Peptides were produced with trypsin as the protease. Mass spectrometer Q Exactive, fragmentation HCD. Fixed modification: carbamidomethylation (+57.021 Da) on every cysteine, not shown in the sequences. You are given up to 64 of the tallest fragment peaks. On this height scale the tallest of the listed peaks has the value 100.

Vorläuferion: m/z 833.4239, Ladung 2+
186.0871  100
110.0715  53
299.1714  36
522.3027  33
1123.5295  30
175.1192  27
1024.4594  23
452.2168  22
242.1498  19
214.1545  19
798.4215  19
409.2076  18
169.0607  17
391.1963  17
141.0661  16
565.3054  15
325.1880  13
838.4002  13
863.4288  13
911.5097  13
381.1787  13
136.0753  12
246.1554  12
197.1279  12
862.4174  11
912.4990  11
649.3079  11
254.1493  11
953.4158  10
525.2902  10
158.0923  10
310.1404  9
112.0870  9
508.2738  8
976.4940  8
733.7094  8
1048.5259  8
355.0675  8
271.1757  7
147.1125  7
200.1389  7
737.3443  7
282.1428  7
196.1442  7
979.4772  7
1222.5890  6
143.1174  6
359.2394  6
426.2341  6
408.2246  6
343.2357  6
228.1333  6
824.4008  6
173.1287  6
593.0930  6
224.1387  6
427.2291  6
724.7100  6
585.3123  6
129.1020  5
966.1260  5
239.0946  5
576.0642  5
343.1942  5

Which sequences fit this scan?
QLTTVVADTGDIAAM[Dioxidation]K
Certainty: probable

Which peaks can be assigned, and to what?
1123.5295: y11, 1024.4594: y10, 452.2168: y4, 242.1498: b2, 214.1545: a2, 565.3054: y5, 325.1880: b3-H2O, 838.4002: y8, 381.1787: y3, 953.4158: y9, 310.1404: y2, 147.1125: y1, 737.3443: y7, 1222.5890: y12, 426.2341: b4-H2O, 824.4008: p-H2O++, 224.1387: b2-H2O, 129.1020: y1-H2O, 343.1942: b3

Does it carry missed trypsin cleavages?
It has none.